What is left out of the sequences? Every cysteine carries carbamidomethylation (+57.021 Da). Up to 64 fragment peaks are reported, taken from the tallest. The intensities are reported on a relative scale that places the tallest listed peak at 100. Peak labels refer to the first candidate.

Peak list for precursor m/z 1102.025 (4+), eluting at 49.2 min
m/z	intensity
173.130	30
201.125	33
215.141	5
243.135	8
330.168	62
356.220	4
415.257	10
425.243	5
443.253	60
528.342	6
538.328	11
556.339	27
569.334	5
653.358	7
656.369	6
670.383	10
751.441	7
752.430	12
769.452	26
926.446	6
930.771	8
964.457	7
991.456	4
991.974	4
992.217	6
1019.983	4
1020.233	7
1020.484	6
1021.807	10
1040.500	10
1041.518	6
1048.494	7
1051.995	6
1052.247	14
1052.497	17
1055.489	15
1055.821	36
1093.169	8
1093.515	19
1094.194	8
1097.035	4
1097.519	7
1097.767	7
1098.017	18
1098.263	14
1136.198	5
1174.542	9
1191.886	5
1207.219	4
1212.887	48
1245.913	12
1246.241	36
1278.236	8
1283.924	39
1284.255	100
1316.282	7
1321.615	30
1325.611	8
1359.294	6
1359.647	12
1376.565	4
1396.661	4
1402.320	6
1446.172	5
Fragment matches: 926.446 (y15(2+)); 991.974 (y16(2+) +M); 1040.500 (y17(2+) +P); 1097.035 (y18(2+) +L); 930.771 (y23(3+)); 1446.172 (y24(2+) +T); 964.457 (y24(3+)); 1021.807 (y26(3+) +GD); 1055.489 (y27(3+) +T); 1093.169 (y28(3+) +I); 1136.198 (y29(3+) +E); 1174.542 (y30(3+) +D); 1212.887 (y31(3+) +D); 1245.913 (y32(3+) +V); 1283.924 (y33(3+) +N); 1321.615 (y34(3+) +I); 1359.294 (y35(3+) +I); 1402.320 (y36(3+) +E); 1051.995 (y36(4+)); 201.125 (b2 +TV); 330.168 (b3 +E); 443.253 (b4 +I); 556.339 (b5 +I); 670.383 (b6 +N); 769.452 (b7 +V); 1020.484 (y8-H2O); 425.243 (b4-H2O); 538.328 (b5-H2O); 653.358 (b6-NH3); 751.441 (b7-H2O); 752.430 (b7-NH3); 1098.017 (b20-H2O(2+)); 173.130 (a2); 415.257 (a4); 528.342 (a5); 1097.519 (precursor-H2O(4+)); 1097.767 (precursor-NH3(4+)); 215.141 (internal IT); 243.135 (internal EI); 356.220 (internal EII); 1052.247 (y36(4+)+i); 1052.497 (y36(4+)+2i); 1055.821 (y27(3+)+i); 1246.241 (y32(3+)+i); 1284.255 (y33(3+)+i)
Shortlist: {"TVEIINVDDEITGDTPM[Oxidation]ESHLPMPAIEHEHLNHYNSYK": "good, 85%", "TVEIINVDDEITGDTPMESHLPM[Oxidation]PAIEHEHLNHYNSYK": "speculative, 5%"}
These differ only in where the modification sits.
Molecular formula: C191H290N50O66S2 | Matched intensity: 85% | Source protein: Leucine-rich repeat-containing protein 4C (LRRC4C, Q9HCJ2) | Protein positions: 565-602 | Precursor neutral mass: 4404.071 Da | Stretches of unproven order: T1-V2, G13-D14, P16-H20, P24-K38

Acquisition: Derived from Homo sapiens. Digest: trypsin. Method used for fragmentation: HCD.